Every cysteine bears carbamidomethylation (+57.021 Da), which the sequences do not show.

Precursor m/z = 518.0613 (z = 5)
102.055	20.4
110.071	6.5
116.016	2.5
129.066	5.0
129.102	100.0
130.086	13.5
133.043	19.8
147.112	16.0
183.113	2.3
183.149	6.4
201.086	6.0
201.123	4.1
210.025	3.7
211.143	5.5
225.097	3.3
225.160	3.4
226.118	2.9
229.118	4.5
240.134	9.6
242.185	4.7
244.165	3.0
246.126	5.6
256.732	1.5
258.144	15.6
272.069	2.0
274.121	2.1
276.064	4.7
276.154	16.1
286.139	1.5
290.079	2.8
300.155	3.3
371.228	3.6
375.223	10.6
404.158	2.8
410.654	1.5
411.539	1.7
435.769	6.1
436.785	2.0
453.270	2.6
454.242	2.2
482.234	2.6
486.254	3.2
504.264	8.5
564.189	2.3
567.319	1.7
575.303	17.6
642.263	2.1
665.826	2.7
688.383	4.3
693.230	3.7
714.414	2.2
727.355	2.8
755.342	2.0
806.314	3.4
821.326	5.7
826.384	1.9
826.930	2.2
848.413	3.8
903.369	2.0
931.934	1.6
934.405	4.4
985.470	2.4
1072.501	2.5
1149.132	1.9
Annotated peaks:
102.055 → immonium E
110.071 → immonium H
129.102 → y1-H2O
130.086 → y1-NH3
133.043 → immonium C(cam)
147.112 → y1
225.160 → b2-NH3
242.185 → b2
258.144 → y2-H2O
276.154 → y2
300.155 → AEV internal
371.228 → b3
375.223 → y3
404.158 → CDK internal
453.270 → PLLE internal
482.234 → EKSH internal
486.254 → y4-H2O
504.264 → y4
564.189 → CCDK internal
575.303 → y5
688.383 → y6
806.314 → b6
826.930 → y14^2
848.413 → y7
934.405 → b7
985.470 → y8
1072.501 → y9
First choice: LKECCDKPLLEKSHCIAEVEK (firm)
PTMs: only the fixed ones
Elemental formula: C109H184N30O36S3
Calculated mass: 2585.2652 Da
Matched intensity: 71%
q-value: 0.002
From protein: Albumin (ALB, P02769)
Organism: Bos taurus
Precursor neutral mass: 2585.270 Da

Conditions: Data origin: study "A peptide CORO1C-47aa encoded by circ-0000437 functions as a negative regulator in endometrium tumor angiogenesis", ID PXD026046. Biological source: Homo sapiens. Anti-HA or IgG immunoprecipitates digested to peptides; Easy-nLC 1000 C18 nanoLC, 195 min acetonitrile gradient; LTQ Orbitrap Elite positive mode, data-dependent top-10 HCD MS/MS. Conditions of this sample: strain: HEC-1-B; material: cells; treatment: IgG control immunoprecipitation. Protein digestion was performed with trypsin. The instrument was LTQ Orbitrap Elite, and the fragmentation method was HCD.